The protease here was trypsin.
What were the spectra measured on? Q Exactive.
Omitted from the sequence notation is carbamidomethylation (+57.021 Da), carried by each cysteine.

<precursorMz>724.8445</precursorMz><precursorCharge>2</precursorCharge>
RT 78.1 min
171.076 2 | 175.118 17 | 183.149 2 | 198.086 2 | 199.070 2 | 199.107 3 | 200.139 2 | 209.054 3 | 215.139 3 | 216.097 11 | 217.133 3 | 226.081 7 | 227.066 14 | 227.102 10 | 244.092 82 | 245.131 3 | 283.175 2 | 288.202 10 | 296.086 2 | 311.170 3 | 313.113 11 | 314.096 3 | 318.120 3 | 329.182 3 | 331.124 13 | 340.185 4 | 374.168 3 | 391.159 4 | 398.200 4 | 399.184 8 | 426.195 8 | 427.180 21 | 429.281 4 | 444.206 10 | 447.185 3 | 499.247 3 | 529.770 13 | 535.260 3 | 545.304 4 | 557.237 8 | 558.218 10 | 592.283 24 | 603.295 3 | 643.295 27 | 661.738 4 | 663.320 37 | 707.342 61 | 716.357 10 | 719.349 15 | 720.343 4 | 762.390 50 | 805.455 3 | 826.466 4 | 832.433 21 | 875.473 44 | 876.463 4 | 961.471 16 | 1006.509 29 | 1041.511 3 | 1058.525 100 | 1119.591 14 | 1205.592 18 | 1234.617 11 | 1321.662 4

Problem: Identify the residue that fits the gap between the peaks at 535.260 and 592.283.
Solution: The observed gap, 57.023, agrees with the residue mass of glycine (G), 57.021.

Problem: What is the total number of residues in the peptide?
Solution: Residue count: 13.

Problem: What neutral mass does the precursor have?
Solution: 1447.674 Da. Working: subtract the proton mass 1.00728 from the m/z, then multiply by 2.

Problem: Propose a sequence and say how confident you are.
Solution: (pyro)-QSDLM(ox)IVAGTVCR - 99%

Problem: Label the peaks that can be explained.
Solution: 171.076 (a2); 175.118 (y1); 199.070 (b2); 296.086 (b3-H2O); 314.096 (b3); 318.120 (y2-NH3); 329.182 (internal-VAGT); 399.184 (a4); 427.180 (b4); 535.260 (y4); 592.283 (y5); 663.320 (y6); 762.390 (y7); 875.473 (y8)